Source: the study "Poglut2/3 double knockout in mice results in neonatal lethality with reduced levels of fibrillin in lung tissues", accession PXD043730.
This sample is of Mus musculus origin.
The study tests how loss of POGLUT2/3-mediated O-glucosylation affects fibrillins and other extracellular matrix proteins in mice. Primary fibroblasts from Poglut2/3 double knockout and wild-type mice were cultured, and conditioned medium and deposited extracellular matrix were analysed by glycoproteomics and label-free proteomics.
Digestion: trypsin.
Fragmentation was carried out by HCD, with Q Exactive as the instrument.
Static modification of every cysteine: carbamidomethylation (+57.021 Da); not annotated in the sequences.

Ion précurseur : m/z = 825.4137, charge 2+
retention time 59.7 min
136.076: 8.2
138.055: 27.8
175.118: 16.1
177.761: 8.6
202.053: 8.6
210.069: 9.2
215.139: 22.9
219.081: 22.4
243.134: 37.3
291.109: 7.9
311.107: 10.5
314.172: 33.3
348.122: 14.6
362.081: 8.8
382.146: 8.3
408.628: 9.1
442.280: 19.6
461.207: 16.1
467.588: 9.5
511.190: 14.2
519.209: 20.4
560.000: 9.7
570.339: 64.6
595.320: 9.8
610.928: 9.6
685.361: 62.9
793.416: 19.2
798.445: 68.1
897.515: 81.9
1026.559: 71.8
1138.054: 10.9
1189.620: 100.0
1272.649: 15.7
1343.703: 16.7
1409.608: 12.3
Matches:
#1 LEAM[+15.9949]YEVIDQGPIR (0.99)
Mods: oxidation on M4 | Molecular formula: C72H116N18O24S | Precursor error: -0.1 ppm | Explained intensity: 79% | Source protein: Coiled-coil domain-containing protein 80 (Ccdc80, Q8R2G6) | Species: Mus musculus | Residues whose order the peaks leave open: L1-E2, G11-I13
Marked peaks:
y1: 175.118
y4: 442.280
y5: 570.339
y6: 685.361
y7: 798.445
y8: 897.515
y9: 1026.559
y10: 1189.620
y10^2: 595.320
b2: 243.134
b3: 314.172
b4: 461.207
y12-64: 1343.703
a2: 215.139
p-64^2: 793.416
int(AM[+15.9949]): 219.081
int(M[+15.9949]Y): 311.107
int(EAM[+15.9949]): 348.122
int(AM[+15.9949]Y): 382.146
imm Y: 136.076